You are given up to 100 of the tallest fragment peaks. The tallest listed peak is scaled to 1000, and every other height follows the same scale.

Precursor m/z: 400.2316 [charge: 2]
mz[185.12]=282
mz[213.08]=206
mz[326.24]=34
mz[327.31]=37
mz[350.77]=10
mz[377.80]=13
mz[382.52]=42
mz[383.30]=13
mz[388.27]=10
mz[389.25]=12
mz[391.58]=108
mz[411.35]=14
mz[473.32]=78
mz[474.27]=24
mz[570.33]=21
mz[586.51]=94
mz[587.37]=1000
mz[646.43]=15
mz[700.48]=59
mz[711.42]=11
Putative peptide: VINFGNK(+8)
Conf.: confident
Elemental formula: C30[13C]6H58N8[15N]2O10; Theoretical neutral mass: 798.4479 Da; Error: +0.9 ppm; Intensity explained: 89%; Bonds covered: 4 of 6; Source protein: Thioredoxin reductase (trxB, P66010); Taxon: Staphylococcus aureus
Fragment assignments:
ion	m/z
y5	587.37
a2	185.12
b2	213.08
precursor-H2O^2	391.58
y4	473.32
y6	700.48
b3	327.31
y3	326.24
b4	474.27
y5-NH3	570.33

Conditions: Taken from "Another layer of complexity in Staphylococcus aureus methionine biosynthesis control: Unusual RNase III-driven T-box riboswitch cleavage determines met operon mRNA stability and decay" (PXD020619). The material is from Staphylococcus aureus subsp. aureus str. Newman. Digestion: trypsin. Fragmentation method: CID. Expect fragment mass errors of up to 0.5 m/z.